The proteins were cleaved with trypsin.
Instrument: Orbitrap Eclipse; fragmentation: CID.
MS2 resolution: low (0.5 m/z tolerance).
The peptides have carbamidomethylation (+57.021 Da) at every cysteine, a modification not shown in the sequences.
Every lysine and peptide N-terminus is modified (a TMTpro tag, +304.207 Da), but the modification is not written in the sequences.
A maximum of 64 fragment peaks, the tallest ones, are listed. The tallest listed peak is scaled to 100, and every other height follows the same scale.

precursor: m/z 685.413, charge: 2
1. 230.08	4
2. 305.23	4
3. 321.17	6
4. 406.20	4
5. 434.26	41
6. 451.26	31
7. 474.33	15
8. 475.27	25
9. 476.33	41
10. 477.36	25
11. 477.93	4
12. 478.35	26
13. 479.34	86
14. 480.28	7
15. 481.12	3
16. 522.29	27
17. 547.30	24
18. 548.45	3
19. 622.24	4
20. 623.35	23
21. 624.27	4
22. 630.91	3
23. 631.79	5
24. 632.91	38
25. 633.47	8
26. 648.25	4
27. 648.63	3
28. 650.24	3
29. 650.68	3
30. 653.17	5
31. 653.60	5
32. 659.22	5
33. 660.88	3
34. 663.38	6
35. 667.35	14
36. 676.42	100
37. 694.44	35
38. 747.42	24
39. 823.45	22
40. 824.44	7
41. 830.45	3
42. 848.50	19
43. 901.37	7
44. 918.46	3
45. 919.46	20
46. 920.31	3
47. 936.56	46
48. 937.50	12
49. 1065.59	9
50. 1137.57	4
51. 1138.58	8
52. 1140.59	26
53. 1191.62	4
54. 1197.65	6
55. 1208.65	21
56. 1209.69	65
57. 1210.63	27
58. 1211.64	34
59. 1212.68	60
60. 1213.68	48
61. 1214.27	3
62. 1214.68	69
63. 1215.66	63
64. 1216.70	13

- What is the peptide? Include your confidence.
  ELEATAK
How sure: 99%
Competing matches: none found

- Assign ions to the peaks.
  451.26 y1+ | 522.29 y2+ | 623.35 y3+ | 694.44 y4+ | 823.45 y5+ | 936.56 y6+ | 434.26 b1+ | 547.30 b2+ | 747.42 b4+ | 848.50 b5+ | 919.46 b6+ | 918.46 y6-H2O+ | 830.45 b5-H2O+ | 406.20 a1+ | 548.45 b2+ isotope | 624.27 y3+ isotope | 824.44 y5+ isotope | 920.31 b6+ isotope | 937.50 y6+ isotope

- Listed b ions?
  b1, b2, b4, b5 and b6.

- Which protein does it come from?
  Cys-tRNA(Pro) deacylase YbaK (KY5_7030, A0A291QKF2), residues 745 to 751 (other genes whose proteins hold it: 1).